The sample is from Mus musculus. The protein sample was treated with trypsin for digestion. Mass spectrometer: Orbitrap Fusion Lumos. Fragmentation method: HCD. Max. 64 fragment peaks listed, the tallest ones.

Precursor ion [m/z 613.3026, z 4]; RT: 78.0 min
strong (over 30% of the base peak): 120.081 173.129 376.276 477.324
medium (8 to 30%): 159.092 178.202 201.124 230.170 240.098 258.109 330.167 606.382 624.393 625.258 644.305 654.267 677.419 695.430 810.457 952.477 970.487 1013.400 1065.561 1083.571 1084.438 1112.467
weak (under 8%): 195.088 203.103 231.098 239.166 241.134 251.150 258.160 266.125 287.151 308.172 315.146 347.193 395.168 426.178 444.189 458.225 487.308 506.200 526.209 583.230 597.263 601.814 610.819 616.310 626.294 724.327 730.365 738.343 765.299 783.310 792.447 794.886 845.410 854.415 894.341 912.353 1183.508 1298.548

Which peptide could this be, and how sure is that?
SLEQWVTEEAGHLC[+57.0215]DAFTK[+229.1629]
How sure: confident, 99%
Competing matches: n/a

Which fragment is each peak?
477.324 → y2
376.276 → y1
120.081 → immonium F
173.129 → a2
624.393 → y3
201.124 → b2
159.092 → immonium W
970.487 → y6
258.109 → int(EQ)
1083.571 → y7
240.098 → int(EQ-H2O)
952.477 → y6-H2O
644.305 → b5
230.170 → tag ion
695.430 → y4
1065.561 → y7-H2O
606.382 → y3-H2O
677.419 → y4-H2O
810.457 → y5
330.167 → b3
458.225 → b4
845.410 → y13-H2O²⁺
526.209 → int(HLC[+57.0215]D)
426.178 → int(EQW-H2O)
854.415 → y13²⁺
266.125 → int(AGH)
792.447 → y5-H2O
730.365 → y11-H2O²⁺
231.098 → int(TE)
616.310 → a5
195.088 → int(GH)
308.172 → int(GHL)
203.103 → int(TE-CO)
444.189 → int(EQW)
395.168 → int(EAGH)
251.150 → int(HL)
239.166 → y2²⁺
610.819 → y8²⁺
794.886 → y12-H2O²⁺
287.151 → int(QW-CO)
626.294 → b5-H2O
315.146 → int(QW)
601.814 → y8-H2O²⁺

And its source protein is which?
Cytochrome P450 2D26 (Cyp2d26, Q8CIM7), residues 151 to 169.

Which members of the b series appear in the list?
b2, b3, b4 and b5.

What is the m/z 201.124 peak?
m/z 201.124 is labelled b2, which refers to the first 2 residues (SL), charge 1+.